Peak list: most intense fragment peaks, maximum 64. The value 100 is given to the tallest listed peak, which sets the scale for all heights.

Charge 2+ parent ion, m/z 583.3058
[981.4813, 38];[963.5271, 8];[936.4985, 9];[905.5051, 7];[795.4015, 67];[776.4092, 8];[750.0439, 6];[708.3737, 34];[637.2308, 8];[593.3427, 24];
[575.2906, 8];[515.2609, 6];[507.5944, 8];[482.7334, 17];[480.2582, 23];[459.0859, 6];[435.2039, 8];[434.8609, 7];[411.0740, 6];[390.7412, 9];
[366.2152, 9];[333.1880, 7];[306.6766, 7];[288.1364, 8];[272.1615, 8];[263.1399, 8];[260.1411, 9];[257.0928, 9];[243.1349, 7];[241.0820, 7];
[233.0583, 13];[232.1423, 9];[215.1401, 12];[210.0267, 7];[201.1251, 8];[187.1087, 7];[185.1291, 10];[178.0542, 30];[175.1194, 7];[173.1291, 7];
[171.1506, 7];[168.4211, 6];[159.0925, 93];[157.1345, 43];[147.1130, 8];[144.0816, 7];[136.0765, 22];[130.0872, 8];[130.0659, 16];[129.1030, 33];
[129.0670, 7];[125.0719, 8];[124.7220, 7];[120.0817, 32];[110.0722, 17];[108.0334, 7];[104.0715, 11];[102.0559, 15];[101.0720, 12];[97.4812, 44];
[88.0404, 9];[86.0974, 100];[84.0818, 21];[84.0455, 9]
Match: ALWSDIFTGR
Certainty: secure
Other contenders: nothing close
PTMs: none
Chemical formula: C54H80N14O15
Theoretical neutral mass: 1164.5928 Da
Intensity explained: 49%
Bonds covered: 8 of 9
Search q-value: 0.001
Residues whose order the peaks leave open: A1-L2
What each peak is: 86.0974 -> imm L/I, 88.0404 -> imm D, 120.0817 -> imm F, 157.1345 -> a2, 159.0925 -> imm W, 175.1194 -> y1, 185.1291 -> b2, 232.1423 -> y2, 333.1880 -> y3, 480.2582 -> y4, 482.7334 -> y8-NH3++, 593.3427 -> y5, 708.3737 -> y6, 795.4015 -> y7, 981.4813 -> y8

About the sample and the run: Recorded for this sample: organism: Montipora capitata; material: skeletal matrix; treatment: non-bleached. The sample was digested using trypsin. Fragmentation by HCD; spectra measured on Q Exactive.